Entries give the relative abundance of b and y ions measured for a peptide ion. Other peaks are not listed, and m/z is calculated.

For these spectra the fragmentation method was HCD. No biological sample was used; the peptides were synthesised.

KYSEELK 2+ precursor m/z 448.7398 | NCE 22
147.113 18 y1
260.197 49 y2
605.314 34 y5
637.283 33 b5
750.367 18 b6
768.377 100 y6

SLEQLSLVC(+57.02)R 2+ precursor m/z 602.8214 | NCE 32
175.119 13 y1
201.123 43 b2
330.166 13 b3
335.150 21 y2
434.218 25 y3
458.225 9 b4
502.763 2 y8++
547.302 24 y4
571.309 4 b5
634.334 100 y5
747.418 52 y6
875.477 30 y7
1004.519 32 y8

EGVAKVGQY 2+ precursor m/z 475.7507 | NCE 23
182.081 87 y1
187.071 20 b2
286.140 14 b3
310.140 7 y2
333.184 3 y6++
357.177 4 b4
367.161 17 y3
382.719 13 y7++
385.214 1 b8++
411.229 2 y8++
466.230 27 y4
485.272 3 b5
584.340 4 b6
594.325 64 y5
665.362 100 y6
764.430 16 y7
769.420 25 b8
821.452 8 y8

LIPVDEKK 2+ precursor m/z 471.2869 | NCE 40
147.113 92 y1
227.175 20 b2
275.208 48 y2
358.203 70 y6++
404.250 35 y3
519.277 63 y4
618.346 49 y5
715.398 100 y6

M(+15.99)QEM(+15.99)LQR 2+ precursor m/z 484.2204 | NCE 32
175.119 46 y1
276.101 29 b2
282.152 1 y4++
303.178 44 y2
405.144 16 b3
410.703 4 y6++
416.262 41 y3
552.179 6 b4
563.297 63 y4
692.340 100 y5
820.398 20 y6

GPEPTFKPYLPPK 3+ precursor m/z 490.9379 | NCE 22
147.113 1 y1
155.081 17 b2
171.113 1 y3++
244.166 2 y2
284.124 21 b3
341.218 9 y3
357.713 7 y6++
379.198 1 b7++
381.177 1 b4
421.760 2 y7++
427.724 1 b8++
454.302 1 y4
482.225 1 b5
495.295 1 y8++
509.256 1 b9++
545.818 4 y9++
565.798 1 b10++
594.345 100 y10++
614.324 1 b11++
617.366 1 y5
629.293 3 b6
658.866 22 y11++
662.850 1 b12++
707.392 1 y12++
714.419 8 y6
757.388 1 b7
842.513 1 y7
989.582 1 y8
1090.630 1 y9
1130.588 1 b10

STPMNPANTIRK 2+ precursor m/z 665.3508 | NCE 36
147.113 3 y1
189.087 6 b2
286.140 2 b3
303.214 2 y2
400.243 12 y7++
416.298 2 y3
457.264 11 y8++
517.346 4 y4
522.785 1 y9++
571.311 27 y10++
631.389 8 y5
702.426 6 y6
799.478 100 y7
913.521 48 y8
1044.562 19 y9
1141.615 25 y10

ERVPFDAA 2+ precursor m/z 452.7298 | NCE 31
161.092 19 y2
241.640 2 b4++
286.151 11 b2
385.219 22 b3
629.341 11 b5
744.367 100 b6
815.405 10 b7

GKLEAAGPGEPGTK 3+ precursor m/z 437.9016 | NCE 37
147.113 8 y1
186.124 8 b2
201.621 5 y4++
248.160 10 y2
250.147 1 b5++
285.666 1 b6++
299.208 3 b3
305.182 13 y3
314.177 8 b7++
343.179 28 y7++
371.690 1 y8++
402.235 100 y4
428.250 4 b4
499.287 12 b5
531.277 3 y5
588.299 36 y6
627.346 7 b7
685.352 12 y7
742.373 5 y8
781.420 1 b9
813.410 1 y9

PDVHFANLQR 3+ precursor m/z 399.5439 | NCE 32
175.119 92 y1
213.087 27 b2
225.111 19 b4++
298.645 22 b5++
303.178 28 y2
312.155 13 b3
416.262 36 y3
443.238 59 y7++
449.214 87 b4
530.305 90 y4
550.286 25 y9++
596.283 10 b5
601.342 100 y5
748.410 95 y6

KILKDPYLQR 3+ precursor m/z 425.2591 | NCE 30
152.092 1 y2++
175.119 16 y1
208.634 2 y3++
242.186 18 b2
290.166 1 y4++
299.700 15 b5++
303.178 29 y2
338.692 60 y5++
348.226 5 b6++
355.270 7 b3
396.206 3 y6++
416.262 100 y3
429.758 3 b7++
460.253 24 y7++
483.365 4 b4
486.300 1 b8++
516.795 28 y8++
573.338 21 y9++
579.325 36 y4
598.392 6 b5
676.378 80 y5
695.445 1 b6
791.405 24 y6
858.508 2 b7
919.500 7 y7
1032.584 1 y8

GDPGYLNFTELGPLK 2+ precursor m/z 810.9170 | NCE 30
147.113 4 y1
173.056 1 b2
260.197 1 y2
270.108 1 b3
327.130 8 b4
357.250 7 y3
414.271 17 y4
490.193 16 b5
527.355 10 y5
603.277 10 b6
647.856 1 y11++
656.398 6 y6
717.320 2 b7
724.893 100 y13++
757.445 16 y7
864.389 1 b8
904.514 17 y8
1018.557 40 y9
1131.641 37 y10
1207.563 1 b11
1294.704 8 y11
1351.726 9 y12
1448.778 2 y13

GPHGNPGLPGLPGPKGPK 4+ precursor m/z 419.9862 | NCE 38
147.113 8 y1
155.081 100 b2
244.166 4 y2
263.671 2 y5++
265.169 3 y8+++
280.632 4 b6++
284.176 3 y9+++
292.140 6 b3
301.187 16 y3
309.143 17 b7++
316.527 17 y10+++
340.708 32 y7++
349.162 5 b4
365.685 2 b8++
397.250 4 y8++
425.761 3 y9++
429.282 4 y4
463.205 16 b5
474.287 11 y10++
526.335 16 y5
576.301 1 b13++
583.356 18 y6
617.279 38 b7
680.409 93 y7
730.363 6 b8
793.493 3 y8
850.515 11 y9